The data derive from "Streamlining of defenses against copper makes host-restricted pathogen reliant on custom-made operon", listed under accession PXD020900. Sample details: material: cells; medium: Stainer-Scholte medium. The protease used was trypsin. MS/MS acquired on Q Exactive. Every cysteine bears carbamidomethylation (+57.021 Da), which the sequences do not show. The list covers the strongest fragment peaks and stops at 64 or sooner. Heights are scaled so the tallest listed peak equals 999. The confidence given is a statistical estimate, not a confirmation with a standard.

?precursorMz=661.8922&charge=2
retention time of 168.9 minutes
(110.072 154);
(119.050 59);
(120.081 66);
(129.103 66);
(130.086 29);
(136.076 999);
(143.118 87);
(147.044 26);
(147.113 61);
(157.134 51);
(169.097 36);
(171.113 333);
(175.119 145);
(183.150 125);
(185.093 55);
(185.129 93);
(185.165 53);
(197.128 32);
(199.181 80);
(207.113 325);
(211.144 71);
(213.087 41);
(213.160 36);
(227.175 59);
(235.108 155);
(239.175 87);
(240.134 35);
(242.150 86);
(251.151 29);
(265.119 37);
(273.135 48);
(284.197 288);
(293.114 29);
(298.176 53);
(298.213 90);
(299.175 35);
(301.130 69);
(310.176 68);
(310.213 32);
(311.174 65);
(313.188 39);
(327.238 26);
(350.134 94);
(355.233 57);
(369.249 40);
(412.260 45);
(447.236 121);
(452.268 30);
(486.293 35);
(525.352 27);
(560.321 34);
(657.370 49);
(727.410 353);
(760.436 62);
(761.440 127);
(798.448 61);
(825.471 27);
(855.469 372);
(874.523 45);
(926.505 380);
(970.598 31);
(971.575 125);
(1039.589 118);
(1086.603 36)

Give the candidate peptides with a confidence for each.
VALLAGAPAAALER
Confidence: confident, 99%

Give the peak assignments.
175.119	y1
727.410	y7
798.448	y8
855.469	y9
926.505	y10
1039.589	y11
171.113	b2
284.197	b3
143.118	a2
240.134	int APA
242.150	int LAG
298.213	int ALL
311.174	int APAA
313.188	int LAGA
355.233	int LLAG
369.249	int ALLA
Likely co-fragmented peptide: YADPLSLIHYK, charge 2, m/z 660.35; its peaks: y1 147.113, b2 235.108, y2 310.176, b3 350.134, y3 447.236, y4 560.321, y6 760.436